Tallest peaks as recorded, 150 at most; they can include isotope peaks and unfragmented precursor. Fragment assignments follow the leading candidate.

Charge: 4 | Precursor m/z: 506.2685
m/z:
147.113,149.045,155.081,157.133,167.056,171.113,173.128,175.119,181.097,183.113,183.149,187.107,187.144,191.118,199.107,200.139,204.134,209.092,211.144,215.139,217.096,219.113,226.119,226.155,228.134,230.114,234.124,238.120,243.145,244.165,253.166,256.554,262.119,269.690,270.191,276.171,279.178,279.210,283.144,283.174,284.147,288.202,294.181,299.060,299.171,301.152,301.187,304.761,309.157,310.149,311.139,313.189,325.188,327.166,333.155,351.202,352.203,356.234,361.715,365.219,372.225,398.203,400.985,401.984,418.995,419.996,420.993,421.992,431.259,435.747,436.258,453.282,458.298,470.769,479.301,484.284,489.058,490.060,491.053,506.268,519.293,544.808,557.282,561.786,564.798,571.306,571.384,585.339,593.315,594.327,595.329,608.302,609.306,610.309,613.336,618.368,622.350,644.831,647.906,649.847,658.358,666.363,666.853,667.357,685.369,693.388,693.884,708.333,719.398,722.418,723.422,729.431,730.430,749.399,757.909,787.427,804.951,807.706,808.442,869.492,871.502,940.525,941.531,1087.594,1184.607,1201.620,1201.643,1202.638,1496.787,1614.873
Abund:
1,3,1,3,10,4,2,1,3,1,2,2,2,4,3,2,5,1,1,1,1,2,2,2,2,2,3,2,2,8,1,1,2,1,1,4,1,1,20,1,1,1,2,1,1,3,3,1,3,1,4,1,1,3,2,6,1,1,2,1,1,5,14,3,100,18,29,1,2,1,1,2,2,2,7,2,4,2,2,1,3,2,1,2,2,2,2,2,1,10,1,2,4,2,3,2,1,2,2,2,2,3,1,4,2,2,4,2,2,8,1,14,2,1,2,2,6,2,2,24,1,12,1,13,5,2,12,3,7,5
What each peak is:
147.11 → y1 +K
294.18 → y2 +F
479.30 → y3 +K[Carbamidomethyl]
594.33 → y4 +D
722.42 → y5 +K
361.72 → y5^2
869.49 → y6 +F
940.53 → y7 +A
470.77 → y7^2
1087.59 → y8 +F
1201.64 → y9 +N
693.39 → y11^2 +AL
1614.87 → y13 +TQ
571.31 → y14^3 +P
311.14 → b2 +YF
708.33 → b6
276.17 → y2-H2O
1184.61 → y9-NH3
1496.79 → y12-NH3
283.14 → a2
506.27 → p^4
299.17 → ALN internal
301.15 → TQA internal
309.16 → PTQ-H2O internal
313.19 → QAL internal
327.17 → PTQ internal
333.16 → NFA internal
398.20 → PTQA internal
284.15 → a2 iso1
595.33 → y4 iso1
723.42 → y5 iso1
941.53 → y7 iso1
1202.64 → y9 iso1
Hits:
1) YFPTQALNFAFKDK[Carbamidomethyl]FK 0.50
2) YFPTQALNFAFKDKFK[Carbamidomethyl] 0.20
3) YFPTQALNFAFKD[Carbamidomethyl]KFK 0.05
Neutral mass: 2021.045 Da

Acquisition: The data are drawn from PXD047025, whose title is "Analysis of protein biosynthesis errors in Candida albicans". Organism(s): Candida albicans. Recorded for this sample: strain: T0; genotype: wild type; material: cells; medium: YPD; time: exponential phase (OD 1.0-1.5). Peptides were produced with trypsin as the protease. The data come from Q Exactive.